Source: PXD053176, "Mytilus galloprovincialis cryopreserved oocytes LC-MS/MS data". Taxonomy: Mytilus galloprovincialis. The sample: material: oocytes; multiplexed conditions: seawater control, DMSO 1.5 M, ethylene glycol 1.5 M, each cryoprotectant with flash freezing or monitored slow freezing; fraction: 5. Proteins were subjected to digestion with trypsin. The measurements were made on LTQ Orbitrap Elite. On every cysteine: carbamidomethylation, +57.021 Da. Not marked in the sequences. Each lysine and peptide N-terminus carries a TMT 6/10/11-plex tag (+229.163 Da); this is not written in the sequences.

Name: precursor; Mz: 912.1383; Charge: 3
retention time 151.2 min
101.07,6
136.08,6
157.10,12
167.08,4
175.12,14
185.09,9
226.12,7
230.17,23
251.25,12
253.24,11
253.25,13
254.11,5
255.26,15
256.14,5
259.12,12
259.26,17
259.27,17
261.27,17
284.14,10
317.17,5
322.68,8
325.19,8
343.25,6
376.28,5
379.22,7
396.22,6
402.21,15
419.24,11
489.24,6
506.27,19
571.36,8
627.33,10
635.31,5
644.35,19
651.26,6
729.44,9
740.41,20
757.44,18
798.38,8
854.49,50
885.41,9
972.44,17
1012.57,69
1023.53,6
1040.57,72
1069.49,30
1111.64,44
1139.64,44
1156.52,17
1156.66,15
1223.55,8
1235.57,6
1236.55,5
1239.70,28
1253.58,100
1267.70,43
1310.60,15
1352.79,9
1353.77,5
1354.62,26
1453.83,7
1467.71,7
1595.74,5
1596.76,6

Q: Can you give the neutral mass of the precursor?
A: M = (m/z − 1.00728) × 3 = 2733.393 Da.

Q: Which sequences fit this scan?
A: REELPWVQITPSPSSYESPFR
Assignment confidence: 99%
Close rivals: none in contention

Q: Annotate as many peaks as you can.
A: 101.07: Imm-Q; 136.08: Imm-Y; 157.10: int(PS-CO); 167.08: int(PS-H2O); 175.12: y1; 185.09: int(PS); 230.17: intact tag; 256.14: int(PW-CO); 284.14: int(PW); 322.68: b3++; 379.22: b4++; 402.21: y3-NH3; 419.24: y3; 489.24: y4-NH3; 506.27: y4; 627.33: b3-NH3; 635.31: y5; 644.35: b3; 651.26: int(PSSYES); 729.44: a4; 740.41: b4-NH3; 757.44: b4; 798.38: y6; 854.49: b5; 885.41: y7; 972.44: y8; 1012.57: a6; 1023.53: b6-NH3; 1040.57: b6; 1069.49: y9; 1111.64: a7; 1139.64: b7; 1156.52: y10; 1235.57: y11-H2O; 1236.55: y11-NH3; 1239.70: a8; 1253.58: y11; 1267.70: b8; 1354.62: y12; 1467.71: y13

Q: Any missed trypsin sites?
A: The missed-cleavage count is 1, with no cut after R1.

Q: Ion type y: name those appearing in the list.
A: y1, y3, y4, y5, y6, y7, y8, y9, y10, y11, y12 and y13.